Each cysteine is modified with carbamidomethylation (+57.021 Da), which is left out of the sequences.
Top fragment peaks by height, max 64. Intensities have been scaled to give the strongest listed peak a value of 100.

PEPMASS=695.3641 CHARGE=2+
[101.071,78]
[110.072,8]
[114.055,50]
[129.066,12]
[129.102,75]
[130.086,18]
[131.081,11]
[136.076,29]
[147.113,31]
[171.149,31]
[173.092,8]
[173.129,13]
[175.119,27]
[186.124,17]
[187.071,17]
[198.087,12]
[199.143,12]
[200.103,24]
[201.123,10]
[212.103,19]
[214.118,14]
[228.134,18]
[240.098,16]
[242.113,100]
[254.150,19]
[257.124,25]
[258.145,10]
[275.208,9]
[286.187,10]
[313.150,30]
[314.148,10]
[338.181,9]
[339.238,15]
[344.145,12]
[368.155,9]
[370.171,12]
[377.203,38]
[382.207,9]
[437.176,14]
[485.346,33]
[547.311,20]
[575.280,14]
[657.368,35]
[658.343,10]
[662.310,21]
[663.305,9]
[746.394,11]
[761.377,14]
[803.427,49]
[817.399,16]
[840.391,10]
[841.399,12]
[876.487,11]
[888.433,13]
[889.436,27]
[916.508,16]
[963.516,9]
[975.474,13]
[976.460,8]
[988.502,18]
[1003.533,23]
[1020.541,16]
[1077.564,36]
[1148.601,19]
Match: (ac)-AQAGGSYNNPLKK - 90%
Modifications: acetylation on the N-terminus; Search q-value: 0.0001; Source protein: GTP-binding protein ryh1 (NCU05234, Q7S8H4); Residues: 2-14; Protein's organism: Neurospora crassa
Marked peaks: y1 147.113, y2 275.208, y4 485.346, y7 876.487, y8 963.516, y9 1020.541, y10 1077.564, y11 1148.601, b1 114.055, b2 242.113, b3 313.150, b4 370.171, y1-H2O 129.102, y1-NH3 130.086, y9-NH3 1003.533, a2 214.118, internal QAG 257.124, internal PLK 339.238, immonium Q 101.071, immonium Y 136.076

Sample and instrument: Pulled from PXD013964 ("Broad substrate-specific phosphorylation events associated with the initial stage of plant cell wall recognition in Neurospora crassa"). Species: Neurospora crassa. Experimental condition: strain: FGSC 2489; genotype: wild type; medium: Vogel's salts, pre-grown on 2% sucrose; treatment: glucomannodextrins; dose: 2 mM; time: 2 minute. The sample was digested using trypsin. Spectra from Q Exactive.